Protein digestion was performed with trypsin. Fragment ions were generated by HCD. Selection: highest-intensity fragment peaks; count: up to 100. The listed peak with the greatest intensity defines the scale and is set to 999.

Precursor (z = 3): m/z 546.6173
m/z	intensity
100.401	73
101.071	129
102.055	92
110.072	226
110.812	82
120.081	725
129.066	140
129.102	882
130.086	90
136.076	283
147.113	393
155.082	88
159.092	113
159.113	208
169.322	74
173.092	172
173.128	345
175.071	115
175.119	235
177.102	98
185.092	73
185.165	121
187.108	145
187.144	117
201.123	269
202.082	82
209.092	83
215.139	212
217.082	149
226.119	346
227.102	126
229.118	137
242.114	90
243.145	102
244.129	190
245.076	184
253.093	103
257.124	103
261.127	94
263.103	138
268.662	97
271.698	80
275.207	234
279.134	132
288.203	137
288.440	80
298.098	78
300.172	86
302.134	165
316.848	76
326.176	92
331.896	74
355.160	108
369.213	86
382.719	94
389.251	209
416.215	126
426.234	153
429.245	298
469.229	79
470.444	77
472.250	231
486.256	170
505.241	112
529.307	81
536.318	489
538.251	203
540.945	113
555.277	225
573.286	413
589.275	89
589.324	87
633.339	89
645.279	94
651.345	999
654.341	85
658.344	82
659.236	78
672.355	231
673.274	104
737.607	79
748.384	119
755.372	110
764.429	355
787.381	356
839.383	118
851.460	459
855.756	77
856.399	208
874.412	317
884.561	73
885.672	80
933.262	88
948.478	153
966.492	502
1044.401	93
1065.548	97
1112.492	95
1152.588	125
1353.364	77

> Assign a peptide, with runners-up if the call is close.
KDEISVDSLDFNKK - very high, 99%

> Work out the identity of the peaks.
102.055 (Imm-E); 120.081 (Imm-F); 129.102 (y1-H2O); 130.086 (y1-NH3); 147.113 (y1); 159.113 (int SV-CO); 173.128 (int IS-CO); 187.108 (int SV); 201.123 (int IS); 217.082 (int DE-CO); 226.119 (b2-H2O); 227.102 (b2-NH3); 229.118 (int LD); 243.145 (int NK); 244.129 (b2); 245.076 (int DE); 263.103 (int DF); 268.662 (y4^2); 275.207 (y2); 302.134 (int SVD); 326.176 (y5^2); 355.160 (b3-H2O); 382.719 (y6^2); 389.251 (y3); 426.234 (y7^2); 469.229 (b4-NH3); 486.256 (b4); 505.241 (int DFNK); 536.318 (y4); 540.945 (precursor-NH3^3); 555.277 (b5-H2O); 573.286 (b5); 633.339 (y11^2); 651.345 (y5); 654.341 (b6-H2O); 672.355 (b6); 755.372 (y13^2); 764.429 (y6); 787.381 (b7); 851.460 (y7); 856.399 (b8-H2O); 874.412 (b8); 948.478 (y8-H2O); 966.492 (y8); 1065.548 (y9); 1152.588 (y10)